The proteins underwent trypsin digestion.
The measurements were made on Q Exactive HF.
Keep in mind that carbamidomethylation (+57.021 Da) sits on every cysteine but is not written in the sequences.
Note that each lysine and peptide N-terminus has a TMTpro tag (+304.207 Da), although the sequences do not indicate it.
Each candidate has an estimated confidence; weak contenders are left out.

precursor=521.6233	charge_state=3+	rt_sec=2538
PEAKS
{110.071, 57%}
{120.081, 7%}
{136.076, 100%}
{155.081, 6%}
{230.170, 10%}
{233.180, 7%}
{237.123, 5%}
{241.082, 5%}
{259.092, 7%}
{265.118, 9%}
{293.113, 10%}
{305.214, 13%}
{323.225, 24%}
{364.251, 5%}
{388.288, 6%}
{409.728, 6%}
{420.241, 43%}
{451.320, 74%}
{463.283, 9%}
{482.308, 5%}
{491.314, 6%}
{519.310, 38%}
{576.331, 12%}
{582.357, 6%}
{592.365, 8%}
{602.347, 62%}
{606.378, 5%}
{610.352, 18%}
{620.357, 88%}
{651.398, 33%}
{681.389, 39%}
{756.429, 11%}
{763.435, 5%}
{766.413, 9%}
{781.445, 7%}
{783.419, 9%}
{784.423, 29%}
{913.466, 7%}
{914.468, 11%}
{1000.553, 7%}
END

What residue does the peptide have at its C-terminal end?
K, lysine.

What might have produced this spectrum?
DVTYEEAK (prob. 0.99)

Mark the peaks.
136.076: Imm-Y, 620.357: b3, 451.320: y1, 602.347: b3-H2O, 420.241: b1, 519.310: b2, 651.398: y3, 305.214: tag ion, 293.113: internal YE, 265.118: internal TY, 783.419: b4, 592.365: a3, 259.092: internal EE, 491.314: a2, 241.082: internal EE-H2O, 237.123: internal TY-CO

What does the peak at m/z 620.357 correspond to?
Identity of m/z 620.357: b3 - the first 3 residues (DVT), charge 1+.

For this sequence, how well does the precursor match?
The deviation from the calculated m/z of 521.6234 is -0.3 ppm.

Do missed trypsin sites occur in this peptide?
The peptide contains none.

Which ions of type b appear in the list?
b1, b2, b3 and b4.